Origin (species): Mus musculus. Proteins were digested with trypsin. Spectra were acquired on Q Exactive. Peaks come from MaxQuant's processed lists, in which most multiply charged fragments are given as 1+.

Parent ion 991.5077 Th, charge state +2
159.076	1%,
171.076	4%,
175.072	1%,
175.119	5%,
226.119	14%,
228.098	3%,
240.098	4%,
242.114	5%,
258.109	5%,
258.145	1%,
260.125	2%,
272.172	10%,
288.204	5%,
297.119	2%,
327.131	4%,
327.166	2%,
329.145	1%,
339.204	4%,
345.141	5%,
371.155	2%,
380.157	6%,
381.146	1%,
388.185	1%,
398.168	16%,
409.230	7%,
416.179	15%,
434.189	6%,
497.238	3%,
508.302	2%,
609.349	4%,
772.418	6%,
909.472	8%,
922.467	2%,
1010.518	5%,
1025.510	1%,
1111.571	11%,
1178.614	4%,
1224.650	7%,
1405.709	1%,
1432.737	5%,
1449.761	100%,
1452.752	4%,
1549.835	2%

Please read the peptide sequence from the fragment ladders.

Precursor: m/z 991.5077; charge: 2+; neutral mass: 1981.001 Da.

From a start of water plus a proton (19.018), the y ions read from the C-terminal end:
y1 175.119: +156.101 = R
y2 272.172: +97.053 = P
y3 409.230: +137.058 = H
y4 508.302: +99.072 = V
y5 609.349: +101.047 = T
y6 772.418: +163.069 = Y
y7 909.472: +137.054 = H
y8 1010.518: +101.046 = T
y9 1111.571: +101.053 = T
y10 1224.650: +113.079 = L/I
y12 1449.761: +225.111 = possibly P + Q (order not shown)
The last y ion falls 532.25 short of MH+, which corresponds to residues left unassigned

Start at 1.007 (a proton) and follow the b series from the N-terminus:
b2 175.072: +174.065 = a mass that would fit S + S
b? 434.189: +259.117 = possibly C(+57.02) + V, or K + M, or M + Q (order not shown)

Given the precursor mass, the b ion at 434.189 and the y ion at 1449.761 break bonds that are 99.07 apart: V

These singly charged ions give only part of the sequence: <174.065><259.117>V<225.111>LTTHYTVHPR. Each L may be isoleucine.

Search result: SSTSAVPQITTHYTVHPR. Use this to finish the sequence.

Gap 174.065 -> SS (174.064)
Gap 259.117 -> TSA (259.117)
Gap 225.111 -> PQ (225.111)
Peptide mass: 1981.002 Da (calculated).

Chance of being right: 0.99
Identified fragments:
- 1449.76: y12
- 416.18: b5-H2O
- 226.12: int PQ
- 1111.57: y9
- 272.17: y2
- 909.47: y7
- 1224.65: y10
- 409.23: y3
- 434.19: b5
- 772.42: y6
- 258.11: b3-H2O
- 242.11: int TSA-H2O
- 1010.52: y8
- 345.14: b4-H2O
- 1432.74: y12-NH3
- 175.12: y1
- 339.20: int PQI
- 609.35: y5
- 508.30: y4
- 260.13: int TSA
- 175.07: b2
- 258.15: int SAV
- 159.08: int SA